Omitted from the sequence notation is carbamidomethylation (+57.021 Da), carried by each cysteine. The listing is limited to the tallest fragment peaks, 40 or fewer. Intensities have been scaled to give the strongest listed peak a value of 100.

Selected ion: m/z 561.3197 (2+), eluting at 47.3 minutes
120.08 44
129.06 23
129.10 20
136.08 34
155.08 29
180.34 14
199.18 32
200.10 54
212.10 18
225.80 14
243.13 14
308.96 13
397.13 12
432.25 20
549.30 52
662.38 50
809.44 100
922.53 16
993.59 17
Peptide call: GAALFLSSISR
Chance of being right: 99%
Calculated monoisotopic mass: 1120.6241 Da
Error: +0.7 ppm
Share of listed intensity explained: 62%
Cleavages seen: 5 of 10
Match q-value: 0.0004
From protein: Nucleolar protein 9 (CELE_ZK792.5, Q23591)
Residues whose order the peaks leave open: G1-A2, S7-R11
Marked peaks:
809.44 y7
200.10 b3
549.30 y5
662.38 y6
120.08 imm(F)
129.06 b2
993.59 y9
922.53 y8

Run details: Origin (species): Caenorhabditis elegans. Recorded for this sample: material: embryos; treatment: heat stress (26 °C); extract: GFP-Trap immunoprecipitation. Peptides were generated by digestion with trypsin. Fragmentation: HCD; instrument: Orbitrap Exploris 480.